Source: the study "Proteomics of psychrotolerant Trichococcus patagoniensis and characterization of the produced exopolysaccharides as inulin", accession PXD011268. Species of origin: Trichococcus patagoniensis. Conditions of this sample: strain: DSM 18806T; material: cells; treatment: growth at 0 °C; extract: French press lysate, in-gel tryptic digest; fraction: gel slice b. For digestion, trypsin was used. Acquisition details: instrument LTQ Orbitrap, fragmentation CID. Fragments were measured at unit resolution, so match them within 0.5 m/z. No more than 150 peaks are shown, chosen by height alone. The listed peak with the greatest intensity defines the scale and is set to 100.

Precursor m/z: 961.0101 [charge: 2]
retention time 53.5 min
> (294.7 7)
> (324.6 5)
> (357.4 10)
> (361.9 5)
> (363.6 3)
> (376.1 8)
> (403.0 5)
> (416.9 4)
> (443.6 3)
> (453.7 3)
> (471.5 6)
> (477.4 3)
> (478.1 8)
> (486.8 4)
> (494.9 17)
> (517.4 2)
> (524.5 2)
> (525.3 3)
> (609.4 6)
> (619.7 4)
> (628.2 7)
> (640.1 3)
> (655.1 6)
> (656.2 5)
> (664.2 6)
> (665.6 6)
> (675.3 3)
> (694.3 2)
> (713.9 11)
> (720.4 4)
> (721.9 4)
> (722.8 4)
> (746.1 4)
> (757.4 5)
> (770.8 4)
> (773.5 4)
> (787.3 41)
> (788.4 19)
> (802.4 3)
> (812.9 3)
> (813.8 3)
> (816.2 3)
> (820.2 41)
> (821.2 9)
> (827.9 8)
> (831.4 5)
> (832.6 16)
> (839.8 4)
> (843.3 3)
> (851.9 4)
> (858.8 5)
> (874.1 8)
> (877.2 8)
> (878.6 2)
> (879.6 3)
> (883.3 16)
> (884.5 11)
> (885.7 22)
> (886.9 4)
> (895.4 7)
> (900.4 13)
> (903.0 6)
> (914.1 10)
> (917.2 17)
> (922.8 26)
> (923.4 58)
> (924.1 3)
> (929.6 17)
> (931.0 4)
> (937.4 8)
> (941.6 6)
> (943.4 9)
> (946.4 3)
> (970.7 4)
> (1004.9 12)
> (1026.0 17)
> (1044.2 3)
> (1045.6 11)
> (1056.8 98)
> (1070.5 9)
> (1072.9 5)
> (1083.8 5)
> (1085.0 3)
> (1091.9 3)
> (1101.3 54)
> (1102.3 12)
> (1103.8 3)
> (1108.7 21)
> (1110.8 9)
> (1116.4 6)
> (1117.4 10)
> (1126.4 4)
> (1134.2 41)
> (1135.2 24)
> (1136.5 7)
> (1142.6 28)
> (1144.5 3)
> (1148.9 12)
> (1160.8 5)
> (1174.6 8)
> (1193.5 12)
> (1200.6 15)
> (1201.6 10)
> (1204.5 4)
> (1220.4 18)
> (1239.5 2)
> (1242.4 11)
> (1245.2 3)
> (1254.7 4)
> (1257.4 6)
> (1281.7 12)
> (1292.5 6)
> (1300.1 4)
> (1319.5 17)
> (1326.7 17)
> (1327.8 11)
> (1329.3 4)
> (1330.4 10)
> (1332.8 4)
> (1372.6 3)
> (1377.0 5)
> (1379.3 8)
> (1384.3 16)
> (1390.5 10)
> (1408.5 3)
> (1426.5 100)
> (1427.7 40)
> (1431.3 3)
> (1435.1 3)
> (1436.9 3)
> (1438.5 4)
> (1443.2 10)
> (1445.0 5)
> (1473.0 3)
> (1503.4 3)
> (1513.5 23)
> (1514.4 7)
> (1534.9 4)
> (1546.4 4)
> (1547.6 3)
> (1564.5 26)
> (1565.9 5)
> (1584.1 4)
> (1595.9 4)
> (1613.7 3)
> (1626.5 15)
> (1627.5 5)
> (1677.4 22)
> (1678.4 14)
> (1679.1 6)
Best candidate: FM[+15.9949]ISPEVGSGLPFWLPK
Reliability: 99%
Modified residues: oxidation on M2; Chemical formula: C93H137N19O23S; Calculated mass: 1919.9855 Da; Precursor mass error: +10.5 ppm; Intensity explained: 38%; From protein: Threonine--tRNA ligase (thrS, A0A2T5IQX5); Residues: 253-269; Neutral mass: 1920.006 Da; Specificity: one end was not made by the enzyme
Peak annotations: 1426.5 -> y13, 1101.3 -> y10, 787.3 -> y6, 820.2 -> b7, 1134.2 -> b11, 1427.7 -> y13+i, 1564.5 -> b14, 1135.2 -> b11+i, 1513.5 -> y14, 1677.4 -> b15, 788.4 -> y6+i, 494.9 -> b4, 883.3 -> y7-NH3, 1626.5 -> y15, 1200.6 -> y11, 1678.4 -> b15+i, 900.4 -> y7, 1102.3 -> y10+i, 713.9 -> y13²⁺, 1201.6 -> y11+i, 821.2 -> b7+i, 877.2 -> b8, 1514.4 -> y14+i, 1116.4 -> b11-H2O, 1627.5 -> y15+i, 1546.4 -> b14-H2O, 1408.5 -> y13-H2O